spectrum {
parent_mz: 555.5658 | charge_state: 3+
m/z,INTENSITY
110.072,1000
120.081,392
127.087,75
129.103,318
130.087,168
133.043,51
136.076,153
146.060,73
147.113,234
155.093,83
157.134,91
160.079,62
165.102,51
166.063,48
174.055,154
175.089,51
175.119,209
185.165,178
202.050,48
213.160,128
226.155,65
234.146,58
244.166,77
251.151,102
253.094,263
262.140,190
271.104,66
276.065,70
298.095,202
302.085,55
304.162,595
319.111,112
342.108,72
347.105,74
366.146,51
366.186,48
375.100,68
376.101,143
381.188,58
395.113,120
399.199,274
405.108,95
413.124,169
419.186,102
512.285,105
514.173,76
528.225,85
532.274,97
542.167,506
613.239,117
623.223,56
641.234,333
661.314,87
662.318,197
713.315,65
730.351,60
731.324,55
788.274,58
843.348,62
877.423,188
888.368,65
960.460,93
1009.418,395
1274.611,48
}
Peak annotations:
- y1 +K, 147.11
- y2 +D, 262.14
- y3 +H, 399.20
- y4 +I, 512.29
- y5 +W(diox), 730.35
- y6 +F, 877.42
- b2 +HC(cam), 298.10
- b3 +D, 413.12
- b4 +E, 542.17
- b5 +V, 641.23
- b6 +M(ox), 788.27
- y1-H2O, 129.10
- y1-NH3, 130.09
- y3-H2O, 381.19
- y7-CH4SO, 960.46
- b3-H2O, 395.11
- b5-H2O, 623.22
- a4, 514.17
- a5, 613.24
- internal IH, 251.15
- internal HD, 253.09
- internal C(cam)D, 276.07
- internal FW(diox), 366.15
- internal C(cam)DE, 405.11
- H immonium, 110.07
- F immonium, 120.08
- C(cam) immonium, 133.04
Top hit: HC(cam)DEVM(ox)FW(diox)IHDK (90%)
Molecular formula: C72H101N19O23S2 | Theoretical neutral mass: 1663.6759 Da | Mass error: -0.2 ppm | Intensity explained: 57% | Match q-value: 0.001 | Observed mass: 1663.676 Da | Residues the ladder does not order: H1-C2

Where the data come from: Species in the dataset: Spodoptera frugiperda and Trichoplusia ni. Experimental condition: strain: Sf21; material: cells; extract: tryptic peptides, high pH reversed-phase prefractionated; method: MaxQuant Andromeda peak list, HCD FTMS. Digested with trypsin. The software merged each recognised isotope cluster into one peak at charge 1.